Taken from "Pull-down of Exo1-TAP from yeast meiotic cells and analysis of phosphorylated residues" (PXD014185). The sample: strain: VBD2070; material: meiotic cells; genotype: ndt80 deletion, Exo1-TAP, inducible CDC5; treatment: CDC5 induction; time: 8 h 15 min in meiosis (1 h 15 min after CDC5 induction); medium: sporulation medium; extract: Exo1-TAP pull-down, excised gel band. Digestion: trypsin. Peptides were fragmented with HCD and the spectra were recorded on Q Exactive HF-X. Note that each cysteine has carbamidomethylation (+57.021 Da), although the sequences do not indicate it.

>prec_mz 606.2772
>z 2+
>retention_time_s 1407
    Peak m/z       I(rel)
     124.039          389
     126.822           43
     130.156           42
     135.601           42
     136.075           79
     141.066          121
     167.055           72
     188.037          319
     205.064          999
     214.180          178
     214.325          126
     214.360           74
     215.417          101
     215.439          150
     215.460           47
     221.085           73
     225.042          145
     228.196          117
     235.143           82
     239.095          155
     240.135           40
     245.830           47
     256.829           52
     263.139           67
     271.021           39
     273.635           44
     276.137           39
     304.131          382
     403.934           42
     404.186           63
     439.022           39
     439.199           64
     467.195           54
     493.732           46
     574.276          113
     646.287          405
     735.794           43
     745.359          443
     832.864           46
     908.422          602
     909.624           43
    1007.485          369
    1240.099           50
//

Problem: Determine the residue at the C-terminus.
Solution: Aspartate, written D.

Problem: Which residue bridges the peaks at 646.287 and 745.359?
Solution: A difference of 99.072 is observed; it matches valine (V), residue mass 99.068.

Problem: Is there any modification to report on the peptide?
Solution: Yes, oxidation on M2.

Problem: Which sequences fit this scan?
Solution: GM(ox)VYVNQNRD
Match confidence: very high, 99%

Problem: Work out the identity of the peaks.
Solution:
404.186  y3
646.287  y5
745.359  y6
908.422  y7
1007.485  y8
205.064  b2
304.131  b3
467.195  b4
141.066  b2-CH4SO
240.135  b3-CH4SO
276.137  a3
439.199  a4
574.276  precursor-CH4SO++
235.143  int VY-CO
263.139  int VY
136.075  Y immonium

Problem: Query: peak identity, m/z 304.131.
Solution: m/z 304.131 is assigned as b3, that is, the first 3 residues (GMV), charge 1+.

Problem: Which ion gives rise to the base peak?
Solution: The annotation at m/z 205.064 is b2, which stands for the first 2 residues (GM), charge 1+.

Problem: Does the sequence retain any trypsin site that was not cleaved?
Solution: After R9; 1 in total.

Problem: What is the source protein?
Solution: Exodeoxyribonuclease 1 (EXO1, P39875), residues 609 to 618.